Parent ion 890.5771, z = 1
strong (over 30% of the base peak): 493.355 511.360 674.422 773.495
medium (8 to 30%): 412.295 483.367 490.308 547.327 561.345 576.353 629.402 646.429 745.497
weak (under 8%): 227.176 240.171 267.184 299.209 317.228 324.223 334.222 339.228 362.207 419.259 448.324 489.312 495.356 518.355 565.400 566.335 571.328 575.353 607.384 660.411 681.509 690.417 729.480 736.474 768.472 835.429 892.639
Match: LLGKVYVV
Conf.: 0.99
PTMs: none | Monoisotopic mass: 889.5637 Da | Intensity explained: 74% | Backbone bonds with an ion: 6 of 7 | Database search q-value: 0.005 | Taxon: Homo sapiens | Observed mass: 889.570 Da | Order taken from the database: none
Marked peaks: b2 (227.176), internal-LGK (299.209), y3-H2O (362.207), b4 (412.295), a5 (483.367), internal-KVYV (490.308), b5-H2O (493.355), b5 (511.360), y5 (607.384), a6 (646.429), b6 (674.422), a7 (745.497), b7 (773.495)

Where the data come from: Sample from Homo sapiens. Sample details: material: pancreatic islets; clinical group: non-diabetic donor; treatment: none (untreated); extract: HLA class I-bound peptides (W6/32 immunoprecipitation). Protease treatment was omitted before the peptides were measured. The mass spectrometer used for acquisition was timsTOF SCP.